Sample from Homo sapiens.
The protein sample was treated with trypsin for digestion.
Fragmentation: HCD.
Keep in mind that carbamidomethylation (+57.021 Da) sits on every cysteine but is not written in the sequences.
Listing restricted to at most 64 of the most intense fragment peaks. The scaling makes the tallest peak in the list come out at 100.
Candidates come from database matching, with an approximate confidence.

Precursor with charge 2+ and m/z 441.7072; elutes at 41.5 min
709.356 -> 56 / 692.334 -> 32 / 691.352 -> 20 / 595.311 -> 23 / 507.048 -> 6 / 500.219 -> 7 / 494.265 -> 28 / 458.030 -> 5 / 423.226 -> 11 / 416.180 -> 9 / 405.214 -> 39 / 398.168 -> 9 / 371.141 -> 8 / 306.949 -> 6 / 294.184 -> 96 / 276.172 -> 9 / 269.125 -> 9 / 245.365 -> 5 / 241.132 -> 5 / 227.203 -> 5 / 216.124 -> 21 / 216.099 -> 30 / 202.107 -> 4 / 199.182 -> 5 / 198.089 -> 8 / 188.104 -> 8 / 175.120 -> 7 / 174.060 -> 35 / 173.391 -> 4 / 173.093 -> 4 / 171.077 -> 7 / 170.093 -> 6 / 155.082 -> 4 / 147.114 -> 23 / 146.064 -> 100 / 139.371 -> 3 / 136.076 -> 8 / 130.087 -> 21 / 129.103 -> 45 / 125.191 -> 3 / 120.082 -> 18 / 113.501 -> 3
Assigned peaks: {"147.11": "y1", "294.18": "y2", "423.23": "y3", "494.27": "y4", "595.31": "y5", "709.36": "y6", "174.06": "b1", "129.10": "y1-H2O", "130.09": "y1-NH3", "276.17": "y2-H2O", "405.21": "y3-H2O", "691.35": "y6-H2O", "692.33": "y6-NH3", "371.14": "b3-H2O", "146.06": "a1", "155.08": "internal TA-H2O", "173.09": "internal TA", "188.10": "internal NT-CO", "198.09": "internal NT-H2O", "216.10": "internal NT", "416.18": "internal NTAE", "120.08": "Imm-F"}
Best match: [Acetyl]-MNTAEFK
Est. probability: 0.99
Other possibilities: none
PTMs: acetylation on the N-terminus; Precursor mass error: +5.1 ppm; Intensity explained: 83%; Cleavages seen: 6 of 6; Protein: Ras-specific guanine nucleotide-releasing factor RalGPS2 (RALGPS2, Q86X27); Protein positions: 352-358; Precursor neutral mass: 881.400 Da; Order not fixed by the main ion series: none